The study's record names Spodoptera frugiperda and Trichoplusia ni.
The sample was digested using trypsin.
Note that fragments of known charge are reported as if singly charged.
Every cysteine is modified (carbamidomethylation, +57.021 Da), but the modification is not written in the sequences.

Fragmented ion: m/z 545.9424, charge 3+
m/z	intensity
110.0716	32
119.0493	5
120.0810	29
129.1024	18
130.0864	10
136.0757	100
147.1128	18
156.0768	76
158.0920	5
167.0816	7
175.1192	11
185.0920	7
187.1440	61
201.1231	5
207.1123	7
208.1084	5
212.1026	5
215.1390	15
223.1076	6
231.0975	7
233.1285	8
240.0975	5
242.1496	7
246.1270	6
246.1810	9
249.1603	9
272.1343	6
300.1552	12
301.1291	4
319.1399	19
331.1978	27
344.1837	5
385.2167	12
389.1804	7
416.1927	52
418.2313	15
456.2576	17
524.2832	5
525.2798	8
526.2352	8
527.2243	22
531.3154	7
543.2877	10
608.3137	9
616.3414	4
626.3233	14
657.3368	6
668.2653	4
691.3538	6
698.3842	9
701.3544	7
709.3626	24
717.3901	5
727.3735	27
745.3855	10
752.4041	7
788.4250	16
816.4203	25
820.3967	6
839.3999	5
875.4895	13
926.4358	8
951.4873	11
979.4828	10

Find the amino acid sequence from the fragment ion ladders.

The neutral mass calculated from the precursor m/z 545.9424 and charge 3+ is 1634.805 Da.

Start at 19.018 (water plus a proton) and follow the y series from the C-terminus:
y1 156.0768: +137.0590 = H
y2 319.1399: +163.0631 = Y
y3 416.1927: +97.0528 = P
y5 657.3368: +241.1441 = possibly L/I + Q (order not shown)
y6 820.3967: +163.0599 = Y
Gap between the last y ion and the whole peptide (MH+): 815.42 = unidentified residues

b ladder from the N-terminus, baseline proton = 1.007:
b2 272.1343: +271.1270 = possibly D + R (order not shown)
b3 385.2167: +113.0824 = L/I
b4 456.2576: +71.0409 = A
b5 543.2877: +87.0301 = S
b7 745.3855: +202.0978 = maybe T + T
b8 816.4203: +71.0348 = A
b9 979.4828: +163.0625 = Y

Together the steps give {271.1270}LAS{202.0978}AY{241.1441}PYH, with each open stretch written as its mass. Each L may be isoleucine.

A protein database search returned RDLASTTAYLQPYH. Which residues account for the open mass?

- RD: calculated 271.128, observed 271.1270
- TT: calculated 202.095, observed 202.0978
- LQ: calculated 241.143, observed 241.1441
The peptide's calculated mass is 1634.805 Da.

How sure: almost certain, 99%
Annotated peaks:
  110.0716 H immonium
  136.0757 Y immonium
  156.0768 y1
  242.1496 internal-LQ
  272.1343 b2
  300.1552 internal-DLA
  301.1291 y2-H2O
  319.1399 y2
  385.2167 b3
  389.1804 internal-QPY
  416.1927 y3
  456.2576 b4
  525.2798 b5-H2O
  527.2243 y4-NH3
  543.2877 b5
  626.3233 b6-H2O
  657.3368 y5
  717.3901 a7
  727.3735 b7-H2O
  745.3855 b7
  788.4250 a8
  816.4203 b8
  820.3967 y6
  951.4873 a9
  979.4828 b9